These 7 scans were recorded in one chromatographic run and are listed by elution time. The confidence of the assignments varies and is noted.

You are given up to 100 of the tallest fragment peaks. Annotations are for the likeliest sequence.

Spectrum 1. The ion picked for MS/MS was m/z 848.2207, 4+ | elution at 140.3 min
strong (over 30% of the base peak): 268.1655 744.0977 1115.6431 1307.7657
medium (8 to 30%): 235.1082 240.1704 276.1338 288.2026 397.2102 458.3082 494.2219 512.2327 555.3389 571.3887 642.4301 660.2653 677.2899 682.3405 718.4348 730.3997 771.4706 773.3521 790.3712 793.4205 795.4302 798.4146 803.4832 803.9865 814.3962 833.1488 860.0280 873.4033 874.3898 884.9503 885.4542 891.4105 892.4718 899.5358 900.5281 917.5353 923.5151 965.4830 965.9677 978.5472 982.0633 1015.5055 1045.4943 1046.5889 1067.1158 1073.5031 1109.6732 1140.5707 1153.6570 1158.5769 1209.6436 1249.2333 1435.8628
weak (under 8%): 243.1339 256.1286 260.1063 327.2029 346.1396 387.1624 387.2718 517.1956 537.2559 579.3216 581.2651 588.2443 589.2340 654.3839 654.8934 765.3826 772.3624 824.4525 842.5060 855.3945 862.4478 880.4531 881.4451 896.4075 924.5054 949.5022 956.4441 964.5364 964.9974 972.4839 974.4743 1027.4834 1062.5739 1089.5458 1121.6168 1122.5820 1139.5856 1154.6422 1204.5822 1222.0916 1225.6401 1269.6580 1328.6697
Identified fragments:
288.2026  y2 +LR
387.2718  y3 +V
458.3082  y4 +A
571.3887  y5 +I
642.4301  y6 +A
771.4706  y7 +E
842.5060  y8 +A
899.5358  y9 +G
1109.6732  y11 +PL
555.3389  y11^2
1307.7657  y13 +PT
654.3839  y13^2
1435.8628  y14 +K
718.4348  y14^2
803.4832  y16^2 +GI
860.0280  y17^2 +L
917.5353  y18^2 +D
982.0633  y19^2 +E
1067.1158  y21^2 +GL
1115.6431  y22^2 +P
744.0977  y22^3
833.1488  y25^3 +PGL
276.1338  b2 +QF
677.2899  b6
790.3712  b7 +L
1045.4943  b10 +TPG
1158.5769  b11 +L
387.1624  b3-NH3
588.2443  b5-H2O
660.2653  b6-NH3
772.3624  b7-H2O
773.3521  b7-NH3
873.4033  b8-H2O
874.3898  b8-NH3
1027.4834  b10-H2O
1140.5707  b11-H2O
243.1339  internal LE
256.1286  internal TPG
268.1655  internal PGL
327.2029  internal KPT
397.2102  internal PGLE
512.2327  internal PGLED
803.9865  y16^2 iso1
Sequences that fit:
1) QFQSDALTPGLPGLEDLGIKPTPLGAEAIAVLR as its M+2 isotope (99%)
Bonds covered: 22 of 32
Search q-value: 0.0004
Protein: NADH dehydrogenase [ubiquinone] 1 alpha subcomplex subunit 9, mitochondrial (NEMVEDRAFT_v1g246453, A7SNV3)
Taxon: Nematostella vectensis
Order not fixed by the main ion series: Q1-F2, Q3-A6, P9-G10, G13-L14, G18-I19, P21-T22, P23-L24, L32-R33

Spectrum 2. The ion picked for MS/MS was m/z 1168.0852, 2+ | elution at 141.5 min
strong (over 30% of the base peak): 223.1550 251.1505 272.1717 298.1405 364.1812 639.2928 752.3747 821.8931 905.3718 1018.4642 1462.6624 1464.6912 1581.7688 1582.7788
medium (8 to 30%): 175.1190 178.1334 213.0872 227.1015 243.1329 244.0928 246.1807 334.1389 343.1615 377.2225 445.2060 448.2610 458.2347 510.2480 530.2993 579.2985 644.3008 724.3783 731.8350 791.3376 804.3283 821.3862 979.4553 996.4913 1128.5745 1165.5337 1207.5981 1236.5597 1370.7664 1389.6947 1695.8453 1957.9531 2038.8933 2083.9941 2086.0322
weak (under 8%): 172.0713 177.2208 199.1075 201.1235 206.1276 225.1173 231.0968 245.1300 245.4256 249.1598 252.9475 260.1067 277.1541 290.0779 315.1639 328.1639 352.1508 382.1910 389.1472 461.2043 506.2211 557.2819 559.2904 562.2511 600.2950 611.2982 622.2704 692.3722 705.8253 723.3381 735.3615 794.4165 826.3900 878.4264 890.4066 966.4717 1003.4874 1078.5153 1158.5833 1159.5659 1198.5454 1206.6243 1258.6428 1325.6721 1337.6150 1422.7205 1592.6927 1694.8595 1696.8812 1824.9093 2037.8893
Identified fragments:
246.1807  y2 +VK
377.2225  y3 +M
448.2610  y4 +A
579.2985  y5 +M
692.3722  y6 +I
1206.6243  y11
1581.7688  y14 +PFM
1694.8595  y15 +L
251.1505  b2 +HI
382.1910  b3 +M
510.2480  b4 +Q
639.2928  b5 +E
752.3747  b6 +L
996.4913  b8 +PF
821.3862  b14^2
559.2904  y10-H2O^2
364.1812  b3-H2O
622.2704  b5-NH3
735.3615  b6-NH3
979.4553  b8-NH3
705.8253  b12-H2O^2
223.1550  a2
611.2982  a5
724.3783  a6
1158.5833  precursor-NH3^2
343.1615  internal ENV
389.1472  internal MQE
821.8931  b14^2 iso1
1582.7788  y14 iso1
Sequences that fit:
1) HIMQELPFMATENVIMAMVK as its M+2 isotope (60%)
2) HIMQELPFMATEN(+0.98)VIMAMVK as its M+1 isotope (40%)
Protein: Adenylosuccinate lyase (NEMVEDRAFT_v1g182082, A7RUF4)
Taxon: Nematostella vectensis

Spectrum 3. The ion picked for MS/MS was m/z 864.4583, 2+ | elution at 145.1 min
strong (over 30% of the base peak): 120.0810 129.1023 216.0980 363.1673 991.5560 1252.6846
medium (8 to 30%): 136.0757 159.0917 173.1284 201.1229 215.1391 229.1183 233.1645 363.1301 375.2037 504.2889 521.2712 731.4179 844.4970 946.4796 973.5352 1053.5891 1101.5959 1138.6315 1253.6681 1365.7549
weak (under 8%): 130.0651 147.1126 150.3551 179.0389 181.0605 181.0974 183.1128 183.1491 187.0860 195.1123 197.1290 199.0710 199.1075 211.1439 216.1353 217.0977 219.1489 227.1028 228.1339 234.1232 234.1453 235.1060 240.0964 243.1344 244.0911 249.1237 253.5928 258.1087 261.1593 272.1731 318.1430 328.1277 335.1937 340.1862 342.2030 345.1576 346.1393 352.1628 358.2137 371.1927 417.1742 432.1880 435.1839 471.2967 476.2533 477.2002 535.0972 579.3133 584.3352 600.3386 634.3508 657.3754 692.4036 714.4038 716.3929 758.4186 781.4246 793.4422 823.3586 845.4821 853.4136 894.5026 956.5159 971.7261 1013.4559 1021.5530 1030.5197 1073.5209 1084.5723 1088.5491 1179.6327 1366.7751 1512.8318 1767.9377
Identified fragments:
147.1126  y1 +K
234.1453  y2 +S
335.1937  y3 +T
521.2712  y4 +W
634.3508  y5 +L
781.4246  y6 +F
894.5026  y7 +I
991.5560  y8 +P
1138.6315  y9 +F
1252.6846  y10 +N
1365.7549  y11 +I
1512.8318  y12 +F
216.0980  b2 +SQ
363.1673  b3 +F
476.2533  b4 +I
129.1023  y1-H2O
216.1353  y2-H2O
973.5352  y8-H2O
199.0710  b2-NH3
345.1576  b3-H2O
346.1393  b3-NH3
183.1491  internal PI-CO
211.1439  internal PI
228.1339  internal IN
233.1645  internal FI-CO
261.1593  internal FI
358.2137  internal FPI
375.2037  internal FIN
471.2967  internal PIFL
657.3754  internal PIFLW
758.4186  internal PIFLWT
120.0810  F immonium
159.0917  W immonium
Sequences that fit:
1) SQFINFPIFLWTSK (99%)
Bonds covered: 12 of 13
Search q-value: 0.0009
Protein: Histidine kinase/HSP90-like ATPase domain-containing protein (NEMVEDRAFT_v1g181671, A7RT97)
Taxon: Nematostella vectensis
Termini: one end was not made by the enzyme
Order not fixed by the main ion series: S1-Q2

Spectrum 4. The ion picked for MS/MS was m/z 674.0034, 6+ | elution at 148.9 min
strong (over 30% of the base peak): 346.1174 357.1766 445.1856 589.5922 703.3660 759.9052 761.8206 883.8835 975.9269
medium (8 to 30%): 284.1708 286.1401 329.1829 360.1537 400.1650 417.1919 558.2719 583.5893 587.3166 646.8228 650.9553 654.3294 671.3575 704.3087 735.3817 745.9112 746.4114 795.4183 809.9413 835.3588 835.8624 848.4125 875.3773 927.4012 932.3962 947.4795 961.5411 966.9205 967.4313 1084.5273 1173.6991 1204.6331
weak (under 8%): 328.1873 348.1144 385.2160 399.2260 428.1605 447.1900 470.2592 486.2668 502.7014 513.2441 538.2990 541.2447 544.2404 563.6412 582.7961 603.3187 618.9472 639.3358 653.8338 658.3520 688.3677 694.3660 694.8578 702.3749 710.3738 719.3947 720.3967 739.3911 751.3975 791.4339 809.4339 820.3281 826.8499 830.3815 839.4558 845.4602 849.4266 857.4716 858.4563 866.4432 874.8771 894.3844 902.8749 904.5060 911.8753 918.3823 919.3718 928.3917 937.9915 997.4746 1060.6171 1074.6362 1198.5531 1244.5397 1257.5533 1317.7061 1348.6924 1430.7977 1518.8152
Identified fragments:
284.1708  y2 +HK
385.2160  y3 +T
486.2668  y4 +T
587.3166  y5 +T
688.3677  y6 +T
1084.5273  y9 +HVC(+57.02)
1244.5397  y10 +C(+57.02)
704.3087  y11^2 +Y
761.8206  y12^2 +D
835.3588  y13^2 +F
883.8835  y14^2 +P
589.5922  y14^3
927.4012  y15^2 +S
975.9269  y16^2 +P
650.9553  y16^3
346.1174  b3 +C(+57.02)NA
445.1856  b4 +V
558.2719  b5 +L
671.3575  b6 +L
582.7961  b11^2
639.3358  b12^2 +I
1348.6924  b13 +A
703.3660  b14^2 +G
1518.8152  b15 +L
759.9052  b15^2
809.4339  b16^2 +V
937.9915  b19^2 +AAD
830.3815  y7-H2O
826.8499  y13-NH3^2
874.8771  y14-H2O^2
875.3773  y14-NH3^2
918.3823  y15-H2O^2
966.9205  y16-H2O^2
428.1605  b4-NH3
541.2447  b5-NH3
654.3294  b6-NH3
710.3738  b7-H2O
694.3660  b14-H2O^2
694.8578  b14-NH3^2
751.3975  b15-NH3^2
417.1919  a4
286.1401  internal LGD
328.1873  internal DVI
357.1766  internal GDIA
360.1537  internal PFD
399.2260  internal LLGD
447.1900  internal SPFD
544.2404  internal PSPFD
809.9413  b16^2 iso1
835.8624  y13^2 iso1
Sequences that fit:
1) C(+57.02)NAVLLGDIAHIAGLVAADVIPSPFDYC(+57.02)HVC(+57.02)TTTTHK as its M+2 isotope (99%)
Bonds covered: 24 of 36
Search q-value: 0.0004
Protein: glycine hydroxymethyltransferase (NEMVEDRAFT_v1g184037, A7S060)
Taxon: Nematostella vectensis
Order not fixed by the main ion series: C1-A3, G7-H11, A17-D19, V20-I21, H29-C31, H36-K37

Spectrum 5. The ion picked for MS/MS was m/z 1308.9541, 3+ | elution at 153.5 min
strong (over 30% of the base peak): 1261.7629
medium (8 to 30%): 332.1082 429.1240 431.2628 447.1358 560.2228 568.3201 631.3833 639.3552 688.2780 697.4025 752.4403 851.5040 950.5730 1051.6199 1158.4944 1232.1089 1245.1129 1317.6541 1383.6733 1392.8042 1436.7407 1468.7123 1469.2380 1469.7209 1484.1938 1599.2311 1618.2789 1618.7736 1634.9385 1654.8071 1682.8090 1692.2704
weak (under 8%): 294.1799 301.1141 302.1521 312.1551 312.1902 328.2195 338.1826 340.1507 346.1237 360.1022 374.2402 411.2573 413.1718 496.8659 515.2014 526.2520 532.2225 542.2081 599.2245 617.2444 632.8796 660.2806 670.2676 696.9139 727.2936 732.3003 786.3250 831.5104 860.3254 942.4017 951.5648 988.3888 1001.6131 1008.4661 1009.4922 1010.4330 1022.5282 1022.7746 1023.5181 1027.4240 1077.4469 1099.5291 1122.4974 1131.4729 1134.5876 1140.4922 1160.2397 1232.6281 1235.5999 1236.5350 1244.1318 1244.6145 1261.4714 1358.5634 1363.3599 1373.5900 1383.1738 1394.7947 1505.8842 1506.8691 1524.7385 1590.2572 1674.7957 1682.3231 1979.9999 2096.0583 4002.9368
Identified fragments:
374.2402  y3 +LNK
431.2628  y4 +G
568.3201  y5 +H
639.3552  y6 +A
752.4403  y7 +L
851.5040  y8 +V
950.5730  y9 +V
1051.6199  y10 +T
1261.7629  y12 +PL
631.3833  y12^2
1392.8042  y13 +M
696.9139  y13^2
1505.8842  y14 +L
1634.9385  y15 +E
1244.1318  y23^2
1317.6541  y24^2 +F
1383.1738  y25^2 +M
1618.2789  y30^2
1682.3231  y32^2 +GA
332.1082  b3 +SDE
447.1358  b4 +D
560.2228  b5 +L
617.2444  b6 +G
688.2780  b7 +A
860.3254  b9 +GD
988.3888  b10 +Q
1158.4944  b12 +GL
1235.5999  y23-NH3^2
429.1240  b4-H2O
542.2081  b5-H2O
599.2245  b6-H2O
670.2676  b7-H2O
727.2936  b8-H2O
1140.4922  b12-H2O
532.2225  a5
660.2806  a7
294.1799  internal PLT-H2O
301.1141  internal GDQ
302.1521  internal GLM
312.1902  internal PLT
346.1237  internal TDE
360.1022  internal DED
411.2573  internal PLTV
1383.6733  y25^2 iso1
1618.7736  y30^2 iso1
Sequences that fit:
1) SDEDLGAGDQGLMFGYATDETDELMPLTVVLAHGLNK as its M+2 isotope (99%)
Bonds covered: 22 of 36
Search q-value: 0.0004
Protein: S-adenosylmethionine synthase (NEMVEDRAFT_v1g233095, A7SEP6)
Taxon: Nematostella vectensis
Order not fixed by the main ion series: S1-E3, G8-D9, G11-L12, G15-D22, P26-L27, L35-K37

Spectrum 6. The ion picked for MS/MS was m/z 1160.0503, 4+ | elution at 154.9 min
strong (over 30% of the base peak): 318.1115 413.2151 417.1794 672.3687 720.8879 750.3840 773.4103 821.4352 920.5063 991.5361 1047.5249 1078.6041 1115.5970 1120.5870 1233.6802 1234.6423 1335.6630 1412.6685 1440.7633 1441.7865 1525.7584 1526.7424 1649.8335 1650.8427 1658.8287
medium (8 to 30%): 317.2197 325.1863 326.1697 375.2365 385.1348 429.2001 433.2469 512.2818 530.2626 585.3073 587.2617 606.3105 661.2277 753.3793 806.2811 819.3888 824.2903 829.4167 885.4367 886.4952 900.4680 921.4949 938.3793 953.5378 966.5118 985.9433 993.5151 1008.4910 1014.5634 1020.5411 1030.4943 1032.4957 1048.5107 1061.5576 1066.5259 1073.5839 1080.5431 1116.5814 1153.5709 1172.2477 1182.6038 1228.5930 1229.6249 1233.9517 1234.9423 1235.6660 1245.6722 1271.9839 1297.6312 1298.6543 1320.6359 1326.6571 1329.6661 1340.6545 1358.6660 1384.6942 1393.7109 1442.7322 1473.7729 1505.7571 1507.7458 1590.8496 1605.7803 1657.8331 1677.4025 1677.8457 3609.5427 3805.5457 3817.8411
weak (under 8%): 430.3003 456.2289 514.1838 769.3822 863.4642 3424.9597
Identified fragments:
413.2151  y3 +HEK
512.2818  y4 +V
953.5378  y8
1182.6038  y11 +GGD
1297.6312  y12 +D
1412.6685  y13 +D
885.4367  y16^2 +MIL
1047.5249  y19^2 +PLN
1384.6942  y25^2
1080.5431  y29^3
661.2277  b6
824.2903  b7 +Y
1507.7458  y14-H2O
1326.6571  y24-NH3^2
385.1348  b4-H2O
806.2811  b7-H2O
Sequences that fit:
1) GETDEEYIWC(+57.02)IEQTLVFKDGQPLNMILDDGGDLTNLVHEK as its M+2 isotope (50%)
2) GETDEEYIWC(+57.02)IEQ(+0.98)TLVFKDGQPLNMILDDGGDLTNLVHEK as its M+1 isotope (25%)
3) GETDEEYIWC(+57.02)IEQTLVFKDGQ(+0.98)PLNMILDDGGDLTNLVHEK as its M+1 isotope (10%)
Protein: Adenosylhomocysteinase (NEMVEDRAFT_v1g234207, A7RME1)
Taxon: Nematostella vectensis

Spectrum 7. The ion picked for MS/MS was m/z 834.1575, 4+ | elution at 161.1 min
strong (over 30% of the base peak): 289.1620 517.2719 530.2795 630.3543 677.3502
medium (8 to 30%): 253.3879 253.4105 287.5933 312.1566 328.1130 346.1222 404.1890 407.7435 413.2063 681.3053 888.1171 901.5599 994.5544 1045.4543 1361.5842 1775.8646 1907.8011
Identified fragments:
289.1620  y2 +NR
404.1890  y3 +D
517.2719  y4 +L
630.3543  y5 +I
407.7435  y7^2 +AL
346.1222  b3 +DTE
1361.5842  b12
681.3053  b12^2
328.1130  b3-H2O
Sequences that fit:
1) DTEIADC(+57.02)KADLEVIEGLGAQMEEALILDNR as its M+2 isotope (60%)
2) something unlisted (40%)

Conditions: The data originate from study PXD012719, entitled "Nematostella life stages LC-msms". The sample is from Nematostella vectensis. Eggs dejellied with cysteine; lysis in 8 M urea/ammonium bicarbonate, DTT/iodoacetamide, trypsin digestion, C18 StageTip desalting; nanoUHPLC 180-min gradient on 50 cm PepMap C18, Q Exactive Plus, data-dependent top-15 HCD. Proteins were proteolysed with trypsin. Which fragmentation method? HCD.